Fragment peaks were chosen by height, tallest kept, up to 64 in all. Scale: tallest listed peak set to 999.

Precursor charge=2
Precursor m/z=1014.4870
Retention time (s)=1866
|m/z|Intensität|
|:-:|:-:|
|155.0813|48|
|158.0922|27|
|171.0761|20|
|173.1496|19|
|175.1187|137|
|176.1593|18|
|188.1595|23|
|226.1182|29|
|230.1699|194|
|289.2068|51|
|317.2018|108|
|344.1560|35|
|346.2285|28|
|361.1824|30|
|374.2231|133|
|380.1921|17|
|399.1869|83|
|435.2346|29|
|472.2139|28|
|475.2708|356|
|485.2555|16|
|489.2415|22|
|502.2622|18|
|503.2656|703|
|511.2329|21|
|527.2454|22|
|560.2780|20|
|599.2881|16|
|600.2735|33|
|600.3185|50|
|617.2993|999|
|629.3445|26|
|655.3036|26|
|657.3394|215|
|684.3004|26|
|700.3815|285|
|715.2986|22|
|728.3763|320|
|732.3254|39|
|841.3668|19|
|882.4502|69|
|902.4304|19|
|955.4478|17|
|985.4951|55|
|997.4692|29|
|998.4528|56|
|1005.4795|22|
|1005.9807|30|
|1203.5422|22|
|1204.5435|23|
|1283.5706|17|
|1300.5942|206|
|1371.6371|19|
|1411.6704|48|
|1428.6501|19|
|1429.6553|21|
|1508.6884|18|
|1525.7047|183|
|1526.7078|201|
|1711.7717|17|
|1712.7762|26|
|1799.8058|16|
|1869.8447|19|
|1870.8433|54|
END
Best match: [TMT6plex]-SGEPGAPGMP[Oxidation]GLDGAQGER - strong, 90%; alternatively [TMT6plex]-SGEPGAPGM[Oxidation]PGLDGAQGER - very weak, 5%
The fragments leave the site open.
Modifications: a TMT 6/10/11-plex tag on the N-terminus and oxidation on P10 | Mass error: +0.7 ppm | Share of listed intensity explained: 94% | Residues whose order the peaks leave open: M9-P10, G11-L12, G17-E18
Fragment matches (top candidate):
175.1187: y1
361.1824: y3
489.2415: y4
560.2780: y5
617.2993: y6
732.3254: y7
902.4304: y9
1203.5422: y12
1300.5942: y13
1371.6371: y14
1428.6501: y15
1525.7047: y16
1711.7717: y18
317.2018: b1
374.2231: b2
503.2656: b3
600.3185: b4
657.3394: b5
728.3763: b6
882.4502: b8
1411.6704: b13
158.0922: y1-NH3
344.1560: y3-NH3
472.2139: y4-NH3
599.2881: y6-H2O
600.2735: y6-NH3
715.2986: y7-NH3
997.4692: y10-H2O
998.4528: y10-NH3
1283.5706: y13-NH3
1508.6884: y16-NH3
485.2555: b3-H2O
289.2068: a1
346.2285: a2
475.2708: a3
629.3445: a5
700.3815: a6
1005.4795: parent-H2O++
1005.9807: parent-NH3++
155.0813: int. PG
171.0761: int. P[Oxidation]G
226.1182: int. PGA
380.1921: int. PGAPG
399.1869: int. P[Oxidation]GLD
511.2329: int. PGAPGM
527.2454: int. P[Oxidation]GLDGA
230.1699: intact tag
1204.5435: y12 iso1
1429.6553: y15 iso1
1526.7078: y16 iso1
1712.7762: y18 iso1

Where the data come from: Sampled organism(s): Haliotis discus hannai. Sample conditions: run type: fraction series; material: cerebral ganglion; time of day: 00:00 (group D) and 12:00 (group L) mixed in TMT set. The peptides come from proteins digested with trypsin. Precursors were fragmented using HCD; instrument: LTQ FT.